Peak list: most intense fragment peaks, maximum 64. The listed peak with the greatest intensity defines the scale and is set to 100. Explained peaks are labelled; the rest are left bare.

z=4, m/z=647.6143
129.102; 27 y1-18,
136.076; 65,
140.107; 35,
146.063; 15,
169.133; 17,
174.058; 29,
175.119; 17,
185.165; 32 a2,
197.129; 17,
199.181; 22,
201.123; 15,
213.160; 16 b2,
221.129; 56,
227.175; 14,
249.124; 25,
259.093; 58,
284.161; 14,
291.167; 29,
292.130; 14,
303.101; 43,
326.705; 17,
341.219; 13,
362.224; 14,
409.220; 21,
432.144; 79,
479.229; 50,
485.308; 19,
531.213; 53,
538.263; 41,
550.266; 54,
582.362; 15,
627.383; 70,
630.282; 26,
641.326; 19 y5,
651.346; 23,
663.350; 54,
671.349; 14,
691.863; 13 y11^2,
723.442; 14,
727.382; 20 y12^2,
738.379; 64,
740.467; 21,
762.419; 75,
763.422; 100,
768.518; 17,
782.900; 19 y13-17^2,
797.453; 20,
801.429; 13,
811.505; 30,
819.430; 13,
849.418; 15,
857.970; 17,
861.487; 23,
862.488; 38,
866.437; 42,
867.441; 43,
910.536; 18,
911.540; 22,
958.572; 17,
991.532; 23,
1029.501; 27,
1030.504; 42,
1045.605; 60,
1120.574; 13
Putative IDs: {"LVPVLSAK[+56.0262]AAQASDLEK[+56.0262]IHLDEK": "doubtful, 35%", "anything else": "leaning, 65%"}
Neutral mass: 2586.428 Da

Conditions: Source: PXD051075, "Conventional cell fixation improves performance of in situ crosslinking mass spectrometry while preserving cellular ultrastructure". Species listed for the study: Escherichia coli and Homo sapiens. Recorded for this sample: strain: A549; material: cells; treatment: no fixation; dose: 1 mM labeling reagent; time: 30 min labeling; medium: Ham's F-12K with 10% FBS. The protease here was trypsin. Spectra were acquired by HCD fragmentation; the instrument was Orbitrap Eclipse.